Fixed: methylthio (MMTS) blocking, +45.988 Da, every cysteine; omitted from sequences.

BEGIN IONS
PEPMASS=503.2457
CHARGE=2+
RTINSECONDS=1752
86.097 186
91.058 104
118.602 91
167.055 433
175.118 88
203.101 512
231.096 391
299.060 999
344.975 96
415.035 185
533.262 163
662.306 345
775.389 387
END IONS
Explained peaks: 86.097 L/I immonium; 175.118 y1; 203.101 a2; 231.096 b2; 533.262 y4; 662.306 y5; 775.389 y6
Top candidate: TELEETQR, probability 99%
Mods: none
Formula: C40H68N12O18
Precursor error: -0.6 ppm
Share of listed intensity explained: 52%
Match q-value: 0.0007
Protein match: Oxysterol-binding protein homolog 4 (KES1, P35844)
Position in protein: 337-344
Organism: Saccharomyces cerevisiae

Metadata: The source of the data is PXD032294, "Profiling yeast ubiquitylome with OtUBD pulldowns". The sample was prepared from Saccharomyces cerevisiae. Experimental condition: material: whole cell lysate, affinity pulldown eluate; medium: YPD; time: mid-exponential phase. enzyme=trypsin. Spectra from Q Exactive.